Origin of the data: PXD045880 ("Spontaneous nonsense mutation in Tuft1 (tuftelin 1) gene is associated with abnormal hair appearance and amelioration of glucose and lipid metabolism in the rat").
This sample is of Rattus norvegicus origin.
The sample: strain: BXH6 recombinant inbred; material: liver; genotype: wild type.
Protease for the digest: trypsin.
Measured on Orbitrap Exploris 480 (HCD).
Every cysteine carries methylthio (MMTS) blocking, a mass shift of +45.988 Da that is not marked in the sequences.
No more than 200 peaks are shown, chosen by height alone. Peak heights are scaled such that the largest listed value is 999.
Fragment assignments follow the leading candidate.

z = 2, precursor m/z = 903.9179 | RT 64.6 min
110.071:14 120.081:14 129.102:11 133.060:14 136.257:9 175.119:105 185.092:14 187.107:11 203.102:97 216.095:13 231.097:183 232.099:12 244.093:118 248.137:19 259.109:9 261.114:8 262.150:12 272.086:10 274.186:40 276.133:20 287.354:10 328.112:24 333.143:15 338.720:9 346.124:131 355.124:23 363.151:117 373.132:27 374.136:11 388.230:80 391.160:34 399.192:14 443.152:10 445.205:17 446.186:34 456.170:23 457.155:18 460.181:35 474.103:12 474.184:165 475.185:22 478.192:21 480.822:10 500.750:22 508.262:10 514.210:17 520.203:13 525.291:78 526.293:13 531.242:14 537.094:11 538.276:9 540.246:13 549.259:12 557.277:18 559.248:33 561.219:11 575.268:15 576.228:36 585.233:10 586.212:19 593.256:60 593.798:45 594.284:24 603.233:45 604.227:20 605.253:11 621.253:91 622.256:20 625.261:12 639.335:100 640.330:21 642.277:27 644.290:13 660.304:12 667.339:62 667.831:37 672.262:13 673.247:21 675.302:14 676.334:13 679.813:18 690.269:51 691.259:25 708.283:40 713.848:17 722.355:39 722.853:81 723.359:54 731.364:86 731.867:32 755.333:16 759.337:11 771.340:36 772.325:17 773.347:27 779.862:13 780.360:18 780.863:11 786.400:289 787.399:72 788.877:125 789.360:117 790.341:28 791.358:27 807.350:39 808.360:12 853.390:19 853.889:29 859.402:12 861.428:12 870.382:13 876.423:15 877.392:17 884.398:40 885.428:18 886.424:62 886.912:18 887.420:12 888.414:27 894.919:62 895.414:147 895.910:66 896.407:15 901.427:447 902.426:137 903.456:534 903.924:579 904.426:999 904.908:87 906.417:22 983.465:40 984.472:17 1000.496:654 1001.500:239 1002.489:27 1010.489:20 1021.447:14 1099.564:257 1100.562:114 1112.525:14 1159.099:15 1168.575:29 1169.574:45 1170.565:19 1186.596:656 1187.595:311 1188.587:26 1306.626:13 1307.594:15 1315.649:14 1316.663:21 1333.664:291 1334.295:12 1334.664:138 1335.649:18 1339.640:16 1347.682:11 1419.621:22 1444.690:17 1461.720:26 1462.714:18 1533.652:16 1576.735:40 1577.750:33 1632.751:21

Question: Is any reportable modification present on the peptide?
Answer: Nope.

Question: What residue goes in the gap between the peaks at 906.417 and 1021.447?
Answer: The interval measures 115.030 and matches aspartate (D), residue mass 115.027.

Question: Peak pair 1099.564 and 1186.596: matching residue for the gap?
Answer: The distance between the peaks is 87.032, which fits the residue mass of serine (S), 87.032.

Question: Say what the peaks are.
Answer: 175.119 -> y1 +R, 274.186 -> y2 +V, 388.230 -> y3 +N, 525.291 -> y4 +H, 639.335 -> y5 +N, 786.400 -> y6 +F, 901.427 -> y7 +D, 1000.496 -> y8 +V, 500.750 -> y8²⁺, 1099.564 -> y9 +V, 1186.596 -> y10 +S, 593.798 -> y10²⁺, 1333.664 -> y11 +F, 667.339 -> y11²⁺, 1461.720 -> y12 +Q, 731.364 -> y12²⁺, 1576.735 -> y13 +D, 788.877 -> y13²⁺, 853.390 -> y14²⁺ +E, 231.097 -> b2 +TE, 346.124 -> b3 +D, 474.184 -> b4 +Q, 621.253 -> b5 +F, 708.283 -> b6 +S, 807.350 -> b7 +V, 906.417 -> b8 +V, 1021.447 -> b9 +D, 1419.621 -> b12 +FNH, 1533.652 -> b13 +N, 508.262 -> y4-NH3, 884.398 -> y7-NH3, 983.465 -> y8-NH3, 1168.575 -> y10-H2O, 1169.574 -> y10-NH3, 1315.649 -> y11-H2O, 1444.690 -> y12-NH3, 722.355 -> y12-H2O²⁺, 722.853 -> y12-NH3²⁺, 780.360 -> y13-NH3²⁺, 328.112 -> b3-H2O, 456.170 -> b4-H2O, 457.155 -> b4-NH3, 603.233 -> b5-H2O, 604.227 -> b5-NH3, 690.269 -> b6-H2O, 691.259 -> b6-NH3, 888.414 -> b8-H2O, 203.102 -> a2, 446.186 -> a4, 593.256 -> a5, 894.919 -> precursor-H2O²⁺, 895.414 -> precursor-NH3²⁺, 903.924 -> precursor²⁺, 187.107 -> int(SV), 244.093 -> int(DQ), 248.137 -> int(QF-CO), 276.133 -> int(QF), 355.124 -> int(EDQ-H2O), 373.132 -> int(EDQ), 391.160 -> int(DQF), 478.192 -> int(DQFS), 520.203 -> int(EDQF), 110.071 -> imm(H), 120.081 -> imm(F), 232.099 -> b2 13C, 374.136 -> int(EDQ) 13C, 475.185 -> b4 13C, 526.293 -> y4 13C, 622.256 -> b5 13C, 723.359 -> y12-NH3²⁺ 13C, 731.867 -> y12²⁺ 13C, 780.863 -> y13-NH3²⁺ 13C, 787.399 -> y6 13C, 808.360 -> b7 13C, 853.889 -> y14²⁺ 13C, 895.910 -> precursor-NH3²⁺ 13C, 896.407 -> precursor-NH3²⁺ 13C2, 902.426 -> y7 13C, 904.426 -> precursor²⁺ 13C, 984.472 -> y8-NH3 13C, 1001.500 -> y8 13C, 1100.562 -> y9 13C, 1187.595 -> y10 13C, 1316.663 -> y11-H2O 13C, 1334.664 -> y11 13C, 1462.714 -> y12 13C, 1577.750 -> y13 13C

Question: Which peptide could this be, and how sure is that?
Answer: TEDQFSVVDFNHNVR (confidence 90%)

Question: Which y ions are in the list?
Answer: y1, y2, y3, y4, y5, y6, y7, y8, y9, y10, y11, y12, y13 and y14.

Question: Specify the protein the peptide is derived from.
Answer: Inter-alpha-trypsin inhibitor heavy chain 2 (Itih2, A0A8I5ZVC4), residues 346 to 360.

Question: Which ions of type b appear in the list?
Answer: b2, b3, b4, b5, b6, b7, b8, b9, b12 and b13.

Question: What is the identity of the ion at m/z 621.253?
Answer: m/z 621.253 represents b5, namely the first 5 residues (TEDQF), charge 1+.